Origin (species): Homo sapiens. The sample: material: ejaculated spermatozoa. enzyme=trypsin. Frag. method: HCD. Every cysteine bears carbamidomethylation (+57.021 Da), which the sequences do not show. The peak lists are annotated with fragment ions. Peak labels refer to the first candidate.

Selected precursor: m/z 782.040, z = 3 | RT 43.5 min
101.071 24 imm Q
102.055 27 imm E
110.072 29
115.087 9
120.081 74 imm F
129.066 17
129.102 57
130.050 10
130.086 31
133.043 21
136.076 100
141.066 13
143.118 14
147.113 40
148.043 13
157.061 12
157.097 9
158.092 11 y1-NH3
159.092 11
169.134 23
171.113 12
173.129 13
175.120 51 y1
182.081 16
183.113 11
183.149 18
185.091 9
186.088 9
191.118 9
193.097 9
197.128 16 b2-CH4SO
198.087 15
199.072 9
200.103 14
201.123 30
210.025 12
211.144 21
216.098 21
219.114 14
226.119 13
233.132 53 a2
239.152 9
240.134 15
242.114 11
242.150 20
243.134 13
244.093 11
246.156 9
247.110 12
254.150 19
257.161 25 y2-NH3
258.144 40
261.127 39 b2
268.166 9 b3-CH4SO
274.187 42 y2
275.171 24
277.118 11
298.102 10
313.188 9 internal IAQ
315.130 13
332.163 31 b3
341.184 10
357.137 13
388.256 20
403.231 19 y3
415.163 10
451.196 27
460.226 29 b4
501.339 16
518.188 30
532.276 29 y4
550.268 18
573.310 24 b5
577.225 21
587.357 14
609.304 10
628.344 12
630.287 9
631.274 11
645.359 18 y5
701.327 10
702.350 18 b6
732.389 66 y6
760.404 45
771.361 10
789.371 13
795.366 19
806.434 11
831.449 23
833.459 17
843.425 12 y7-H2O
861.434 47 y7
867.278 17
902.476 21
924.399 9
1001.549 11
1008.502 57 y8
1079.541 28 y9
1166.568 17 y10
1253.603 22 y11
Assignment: M(ox)IAQIESSSQSSAFESLEEVR 99%
Modified residues: oxidation on M1
Chemical formula: C97H158N26O39S
Cleavages seen: 16 of 20
Source protein: Probable E3 ubiquitin-protein ligase TRIML1 (TRIML1, Q8N9V2)
Protein positions: 228-248
Order taken from the database: M1-I2, S7-Q10